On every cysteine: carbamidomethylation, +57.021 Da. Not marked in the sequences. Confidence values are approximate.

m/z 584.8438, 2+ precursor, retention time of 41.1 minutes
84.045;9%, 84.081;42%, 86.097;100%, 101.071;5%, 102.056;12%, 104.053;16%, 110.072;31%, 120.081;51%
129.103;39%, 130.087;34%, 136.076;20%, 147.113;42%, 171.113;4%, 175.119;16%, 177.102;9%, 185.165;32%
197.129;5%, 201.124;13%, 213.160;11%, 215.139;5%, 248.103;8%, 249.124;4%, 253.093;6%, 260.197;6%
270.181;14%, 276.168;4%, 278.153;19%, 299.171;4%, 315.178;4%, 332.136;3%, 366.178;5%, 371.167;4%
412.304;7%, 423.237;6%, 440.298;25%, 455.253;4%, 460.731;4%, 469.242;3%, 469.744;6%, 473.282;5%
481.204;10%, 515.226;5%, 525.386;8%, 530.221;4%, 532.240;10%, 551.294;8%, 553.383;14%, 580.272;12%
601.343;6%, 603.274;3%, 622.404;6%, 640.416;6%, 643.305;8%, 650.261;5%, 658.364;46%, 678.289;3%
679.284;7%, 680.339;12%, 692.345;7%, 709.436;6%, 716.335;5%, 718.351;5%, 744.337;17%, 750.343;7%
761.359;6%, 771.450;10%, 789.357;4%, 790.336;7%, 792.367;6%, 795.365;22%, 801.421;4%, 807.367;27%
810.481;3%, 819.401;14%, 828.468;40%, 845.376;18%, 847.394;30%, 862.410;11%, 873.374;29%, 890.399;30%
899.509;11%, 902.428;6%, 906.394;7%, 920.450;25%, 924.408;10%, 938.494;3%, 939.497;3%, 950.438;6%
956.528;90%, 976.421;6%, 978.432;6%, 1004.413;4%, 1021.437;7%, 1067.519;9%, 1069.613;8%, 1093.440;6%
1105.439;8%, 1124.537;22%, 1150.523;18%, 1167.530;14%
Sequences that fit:
  VLGAGLGQNIAR (secure, 99%)
Modifications: none
Molecular formula: C50H89N17O15
Calculated mass: 1167.6724 Da
Precursor error: +0.5 ppm
Matched intensity: 30%
Bonds covered: 9 of 11
Observed mass: 1167.673 Da
Termini: one end was not made by the enzyme
Order not shown by the fragments: N9-A11
Annotated peaks:
y1	175.12
y4	473.28
y5	601.34
y6	658.36
y7	771.45
y8	828.47
y9	899.51
y10	956.53
y11	1069.61
b2	213.16
b3	270.18
y10-NH3	939.50
a2	185.17
internal LGQ	299.17
imm. Q-NH3	84.05
imm. L/I	86.10
imm. Q	101.07

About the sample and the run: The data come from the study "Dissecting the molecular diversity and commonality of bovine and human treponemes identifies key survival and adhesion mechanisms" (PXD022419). Recorded for this sample: organism: Treponema phagedenis; material: cell pellet. Digestion of the proteins employed trypsin. MS/MS acquired on Q Exactive.